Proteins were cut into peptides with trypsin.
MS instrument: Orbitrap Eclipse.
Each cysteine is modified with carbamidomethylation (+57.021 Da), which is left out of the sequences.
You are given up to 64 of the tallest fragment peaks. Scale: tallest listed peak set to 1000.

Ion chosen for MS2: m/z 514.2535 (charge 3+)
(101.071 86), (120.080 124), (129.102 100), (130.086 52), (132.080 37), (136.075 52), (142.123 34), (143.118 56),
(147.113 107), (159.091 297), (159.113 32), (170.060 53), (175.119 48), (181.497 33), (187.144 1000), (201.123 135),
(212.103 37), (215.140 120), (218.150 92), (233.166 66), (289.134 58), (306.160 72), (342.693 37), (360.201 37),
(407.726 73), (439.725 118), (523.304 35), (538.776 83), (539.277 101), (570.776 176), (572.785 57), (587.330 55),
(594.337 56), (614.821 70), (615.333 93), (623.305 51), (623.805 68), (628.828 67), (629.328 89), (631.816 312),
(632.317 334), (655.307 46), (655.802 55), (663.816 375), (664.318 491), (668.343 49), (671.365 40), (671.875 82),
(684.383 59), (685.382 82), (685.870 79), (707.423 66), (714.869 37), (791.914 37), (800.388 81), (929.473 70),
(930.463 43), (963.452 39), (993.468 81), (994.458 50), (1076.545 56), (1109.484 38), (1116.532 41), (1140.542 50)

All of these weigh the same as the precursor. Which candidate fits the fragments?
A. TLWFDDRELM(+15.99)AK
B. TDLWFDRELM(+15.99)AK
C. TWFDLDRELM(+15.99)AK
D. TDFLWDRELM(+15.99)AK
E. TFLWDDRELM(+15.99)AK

Candidate A, TLWFDDRELM(+15.99)AK.

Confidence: firm, 99%
Assigned peaks: 120.080: imm. F | 129.102: y1-H2O+ | 130.086: y1-NH3+ | 147.113: y1+ | 159.091: imm. W | 187.144: a2+ | 201.123: y2-NH3+ | 215.140: b2+ | 218.150: y2+ | 407.726: y7-CH4SO++ | 439.725: y7++ | 538.776: y9-CH4SO++ | 539.277: y9-CH4SO++ 13C | 570.776: y9++ | 631.816: y10-CH4SO++ | 632.317: y10-CH4SO++ 13C | 655.307: y10-NH3++ | 663.816: y10++ | 664.318: y10++ 13C | 929.473: y8-CH4SO+ | 993.468: y8+ | 1076.545: y9-CH4SO+ | 1140.542: y9+